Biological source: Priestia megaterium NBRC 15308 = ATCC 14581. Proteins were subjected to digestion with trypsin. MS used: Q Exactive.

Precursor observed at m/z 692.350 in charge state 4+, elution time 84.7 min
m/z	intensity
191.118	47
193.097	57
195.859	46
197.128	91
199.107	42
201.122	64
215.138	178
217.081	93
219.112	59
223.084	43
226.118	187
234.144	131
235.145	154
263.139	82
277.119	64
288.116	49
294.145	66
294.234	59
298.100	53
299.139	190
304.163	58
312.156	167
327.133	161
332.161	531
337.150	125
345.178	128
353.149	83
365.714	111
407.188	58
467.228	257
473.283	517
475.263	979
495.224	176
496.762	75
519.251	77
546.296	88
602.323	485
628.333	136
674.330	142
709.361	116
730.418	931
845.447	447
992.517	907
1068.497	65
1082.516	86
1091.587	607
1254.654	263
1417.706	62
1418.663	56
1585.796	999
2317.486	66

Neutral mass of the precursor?
2765.371 Da, obtained as 4 × (m/z − 1.00728).

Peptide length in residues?
It has 23 residues.

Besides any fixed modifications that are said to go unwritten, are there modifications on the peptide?
Nope.

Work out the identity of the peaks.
{"191.118": "internal-AF-CO", "197.128": "b2-H2O", "215.138": "b2", "217.081": "internal-TD", "219.112": "internal-AF", "235.145": "internal-YV-CO", "263.139": "internal-YV", "277.119": "internal-FE", "299.139": "internal-YY-CO", "312.156": "b3-H2O", "327.133": "internal-YY", "332.161": "internal-PAY", "365.714": "y6^2", "473.283": "y4", "495.224": "internal-PAYY", "496.762": "y8^2", "546.296": "y9^2", "602.323": "y5", "709.361": "y11^2", "730.418": "y6", "845.447": "y7", "992.517": "y8", "1082.516": "b9", "1091.587": "y9", "1254.654": "y10", "1417.706": "y11", "1585.796": "y13"}

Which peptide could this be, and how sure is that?
LTDAFENKYVPAYYVFDKEGQLR, near certain

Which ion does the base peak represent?
m/z 1585.796 is identified as y13, representing the last 13 residues (PAYYVFDKEGQLR), charge 1+.